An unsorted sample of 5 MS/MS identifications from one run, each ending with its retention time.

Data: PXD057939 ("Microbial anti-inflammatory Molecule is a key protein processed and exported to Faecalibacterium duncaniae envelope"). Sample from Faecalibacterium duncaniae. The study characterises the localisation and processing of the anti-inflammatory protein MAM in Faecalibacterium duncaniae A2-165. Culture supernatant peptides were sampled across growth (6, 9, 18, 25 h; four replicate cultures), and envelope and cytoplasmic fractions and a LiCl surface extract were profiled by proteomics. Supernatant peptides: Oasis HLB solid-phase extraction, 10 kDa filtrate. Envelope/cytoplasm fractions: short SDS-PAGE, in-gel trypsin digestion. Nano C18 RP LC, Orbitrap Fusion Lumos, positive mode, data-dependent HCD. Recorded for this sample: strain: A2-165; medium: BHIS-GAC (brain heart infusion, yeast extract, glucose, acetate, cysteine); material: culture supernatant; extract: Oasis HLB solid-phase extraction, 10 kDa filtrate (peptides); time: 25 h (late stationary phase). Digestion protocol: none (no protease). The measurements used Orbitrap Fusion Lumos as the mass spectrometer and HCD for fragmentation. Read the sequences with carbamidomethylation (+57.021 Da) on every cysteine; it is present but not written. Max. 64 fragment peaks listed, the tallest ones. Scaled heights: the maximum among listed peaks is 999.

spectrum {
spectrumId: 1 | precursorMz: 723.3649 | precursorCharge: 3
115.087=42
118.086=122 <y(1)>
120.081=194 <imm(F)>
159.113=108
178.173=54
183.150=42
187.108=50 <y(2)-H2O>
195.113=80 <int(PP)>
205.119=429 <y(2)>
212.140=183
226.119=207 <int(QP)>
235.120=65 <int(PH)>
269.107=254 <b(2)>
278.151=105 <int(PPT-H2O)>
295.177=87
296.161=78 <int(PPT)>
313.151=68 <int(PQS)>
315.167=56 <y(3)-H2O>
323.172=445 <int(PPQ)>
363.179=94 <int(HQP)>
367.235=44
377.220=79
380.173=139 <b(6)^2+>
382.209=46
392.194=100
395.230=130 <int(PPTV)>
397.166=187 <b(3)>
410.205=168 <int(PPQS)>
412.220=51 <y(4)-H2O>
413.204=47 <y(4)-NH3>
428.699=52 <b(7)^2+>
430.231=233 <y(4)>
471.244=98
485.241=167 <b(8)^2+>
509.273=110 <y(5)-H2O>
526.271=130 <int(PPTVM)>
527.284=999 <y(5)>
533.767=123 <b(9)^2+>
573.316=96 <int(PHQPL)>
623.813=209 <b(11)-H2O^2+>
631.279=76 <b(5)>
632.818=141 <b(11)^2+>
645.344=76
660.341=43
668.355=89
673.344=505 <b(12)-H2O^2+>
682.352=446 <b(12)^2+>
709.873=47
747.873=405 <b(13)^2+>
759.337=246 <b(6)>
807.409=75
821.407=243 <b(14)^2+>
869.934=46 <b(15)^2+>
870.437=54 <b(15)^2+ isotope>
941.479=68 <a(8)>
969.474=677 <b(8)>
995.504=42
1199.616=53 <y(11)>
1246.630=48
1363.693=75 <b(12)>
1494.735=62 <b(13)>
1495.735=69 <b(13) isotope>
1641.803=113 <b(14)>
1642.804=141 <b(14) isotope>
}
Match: MHQPHQPLPPTVMFPPQSV 0.99
Retention time: 40.5 min

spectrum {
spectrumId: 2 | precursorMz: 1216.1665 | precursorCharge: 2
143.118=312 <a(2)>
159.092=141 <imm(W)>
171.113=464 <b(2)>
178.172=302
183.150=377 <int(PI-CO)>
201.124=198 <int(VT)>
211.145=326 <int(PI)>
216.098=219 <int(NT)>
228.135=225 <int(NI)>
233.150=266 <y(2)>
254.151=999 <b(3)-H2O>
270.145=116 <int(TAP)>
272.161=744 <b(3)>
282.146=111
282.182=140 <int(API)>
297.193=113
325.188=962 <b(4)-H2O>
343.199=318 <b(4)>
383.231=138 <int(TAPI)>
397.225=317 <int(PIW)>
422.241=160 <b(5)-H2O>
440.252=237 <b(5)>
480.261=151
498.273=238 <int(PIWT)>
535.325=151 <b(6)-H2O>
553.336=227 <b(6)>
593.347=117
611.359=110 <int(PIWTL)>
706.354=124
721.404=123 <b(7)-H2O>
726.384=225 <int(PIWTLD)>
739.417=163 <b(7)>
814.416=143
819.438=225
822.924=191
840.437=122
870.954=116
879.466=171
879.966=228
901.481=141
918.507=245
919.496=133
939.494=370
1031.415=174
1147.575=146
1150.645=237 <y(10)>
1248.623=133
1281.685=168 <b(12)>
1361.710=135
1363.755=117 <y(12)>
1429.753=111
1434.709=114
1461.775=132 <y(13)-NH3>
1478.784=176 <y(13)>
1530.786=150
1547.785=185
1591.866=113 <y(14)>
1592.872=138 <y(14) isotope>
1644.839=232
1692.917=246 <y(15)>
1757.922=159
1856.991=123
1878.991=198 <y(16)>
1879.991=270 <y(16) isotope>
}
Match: AVTAPIWTLDNVKTFNTNIVTL 0.99
Retention time: 57.9 min

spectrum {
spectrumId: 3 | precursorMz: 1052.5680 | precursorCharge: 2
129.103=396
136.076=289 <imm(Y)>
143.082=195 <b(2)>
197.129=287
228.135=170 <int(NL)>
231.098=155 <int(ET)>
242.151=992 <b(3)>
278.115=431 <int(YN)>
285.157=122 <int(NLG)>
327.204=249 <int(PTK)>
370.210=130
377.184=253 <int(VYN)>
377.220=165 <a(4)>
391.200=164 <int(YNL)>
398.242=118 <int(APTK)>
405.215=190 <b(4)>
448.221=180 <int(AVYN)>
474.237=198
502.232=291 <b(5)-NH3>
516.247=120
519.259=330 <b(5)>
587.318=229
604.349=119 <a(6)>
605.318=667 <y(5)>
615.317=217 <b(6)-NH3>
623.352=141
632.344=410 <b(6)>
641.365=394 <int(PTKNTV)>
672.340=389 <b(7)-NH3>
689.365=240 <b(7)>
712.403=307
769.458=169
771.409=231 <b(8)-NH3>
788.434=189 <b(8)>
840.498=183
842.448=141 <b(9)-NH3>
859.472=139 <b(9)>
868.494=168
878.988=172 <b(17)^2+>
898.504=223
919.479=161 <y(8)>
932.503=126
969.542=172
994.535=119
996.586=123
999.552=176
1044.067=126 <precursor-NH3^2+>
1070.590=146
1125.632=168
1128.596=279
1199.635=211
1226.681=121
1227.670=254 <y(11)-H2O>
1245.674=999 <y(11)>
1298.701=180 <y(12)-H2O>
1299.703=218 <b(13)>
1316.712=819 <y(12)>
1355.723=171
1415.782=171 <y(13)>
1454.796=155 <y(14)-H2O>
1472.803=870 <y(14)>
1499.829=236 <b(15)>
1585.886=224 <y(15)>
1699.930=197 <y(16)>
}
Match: AAVYNLGVAPTKNTVKETEV 0.99
Retention time: 33.3 min

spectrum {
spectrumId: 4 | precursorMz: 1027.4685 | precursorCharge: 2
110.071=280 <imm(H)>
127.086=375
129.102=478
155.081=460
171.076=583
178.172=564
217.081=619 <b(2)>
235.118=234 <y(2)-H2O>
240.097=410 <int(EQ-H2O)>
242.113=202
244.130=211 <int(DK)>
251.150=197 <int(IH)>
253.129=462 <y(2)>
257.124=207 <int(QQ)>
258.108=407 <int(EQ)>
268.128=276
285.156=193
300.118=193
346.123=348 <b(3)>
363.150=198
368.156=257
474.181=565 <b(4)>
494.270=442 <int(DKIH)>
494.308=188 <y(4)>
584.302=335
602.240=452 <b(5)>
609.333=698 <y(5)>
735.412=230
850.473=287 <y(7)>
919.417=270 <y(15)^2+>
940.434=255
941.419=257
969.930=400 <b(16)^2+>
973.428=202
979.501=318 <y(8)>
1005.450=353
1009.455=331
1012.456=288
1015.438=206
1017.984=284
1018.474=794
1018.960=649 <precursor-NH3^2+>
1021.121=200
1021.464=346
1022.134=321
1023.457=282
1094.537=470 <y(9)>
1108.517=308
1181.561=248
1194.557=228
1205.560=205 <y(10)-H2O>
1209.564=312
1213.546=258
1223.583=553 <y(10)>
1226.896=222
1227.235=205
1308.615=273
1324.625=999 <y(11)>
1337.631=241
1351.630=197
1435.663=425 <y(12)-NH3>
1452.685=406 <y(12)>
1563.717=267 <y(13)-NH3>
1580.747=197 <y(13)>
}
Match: SEEQQQTEDELQDKIHP 0.99
Retention time: 28.5 min

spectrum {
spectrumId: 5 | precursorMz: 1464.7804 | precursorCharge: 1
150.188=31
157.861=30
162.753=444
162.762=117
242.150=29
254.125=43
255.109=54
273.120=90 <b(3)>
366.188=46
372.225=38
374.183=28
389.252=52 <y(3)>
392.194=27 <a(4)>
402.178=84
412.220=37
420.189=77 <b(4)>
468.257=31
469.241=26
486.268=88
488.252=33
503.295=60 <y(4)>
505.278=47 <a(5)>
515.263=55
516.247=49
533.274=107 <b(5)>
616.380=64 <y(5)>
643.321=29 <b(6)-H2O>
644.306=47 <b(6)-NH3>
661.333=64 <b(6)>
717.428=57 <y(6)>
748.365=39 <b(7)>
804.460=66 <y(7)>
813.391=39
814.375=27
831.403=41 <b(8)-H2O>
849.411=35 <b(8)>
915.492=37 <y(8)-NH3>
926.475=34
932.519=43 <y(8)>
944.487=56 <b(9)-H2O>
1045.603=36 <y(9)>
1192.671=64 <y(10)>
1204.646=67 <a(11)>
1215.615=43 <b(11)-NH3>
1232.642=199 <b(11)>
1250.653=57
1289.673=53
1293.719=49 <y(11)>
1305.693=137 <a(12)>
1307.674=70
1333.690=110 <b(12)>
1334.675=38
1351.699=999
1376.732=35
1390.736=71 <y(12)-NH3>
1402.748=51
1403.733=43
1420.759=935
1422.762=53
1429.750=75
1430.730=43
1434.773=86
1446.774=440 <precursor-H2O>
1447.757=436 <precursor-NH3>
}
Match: GNTFLQSTINRTI 0.99
Retention time: 41.1 min